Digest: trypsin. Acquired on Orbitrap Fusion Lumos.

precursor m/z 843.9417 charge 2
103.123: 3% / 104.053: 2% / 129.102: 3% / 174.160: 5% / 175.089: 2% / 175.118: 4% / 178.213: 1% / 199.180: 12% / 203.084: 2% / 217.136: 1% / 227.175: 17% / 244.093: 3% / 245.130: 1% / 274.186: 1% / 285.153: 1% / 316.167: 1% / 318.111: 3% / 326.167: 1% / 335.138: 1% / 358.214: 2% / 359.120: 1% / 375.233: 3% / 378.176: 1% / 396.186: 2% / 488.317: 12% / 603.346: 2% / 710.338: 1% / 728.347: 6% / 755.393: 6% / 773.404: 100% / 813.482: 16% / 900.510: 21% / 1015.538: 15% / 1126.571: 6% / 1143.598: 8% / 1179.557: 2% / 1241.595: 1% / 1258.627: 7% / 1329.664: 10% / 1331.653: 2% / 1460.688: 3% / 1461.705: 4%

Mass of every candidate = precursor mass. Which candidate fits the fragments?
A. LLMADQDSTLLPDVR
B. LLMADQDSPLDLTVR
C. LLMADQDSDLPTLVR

Answer: B (LLMADQDSPLDLTVR). Matching b and y ions: 11 for A, 14 for B and 12 for C.

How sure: very strong, 99%
Ions assigned: 900.510 y8; 227.175 b2; 813.482 y7; 1015.538 y9; 199.180 a2; 488.317 y4; 1329.664 y12; 1143.598 y10; 1258.627 y11; 1126.571 y10-NH3; 175.118 y1; 318.111 int. MAD; 1460.688 y13; 244.093 int. DQ; 375.233 y3; 358.214 b3; 104.053 immonium M; 203.084 int. MA; 603.346 y5; 175.089 int. MA-CO; 245.130 int. LM; 326.167 int. PLD; 217.136 int. LM-CO; 1241.595 y11-NH3; 274.186 y2; 316.167 int. LMA; 359.120 int. DQD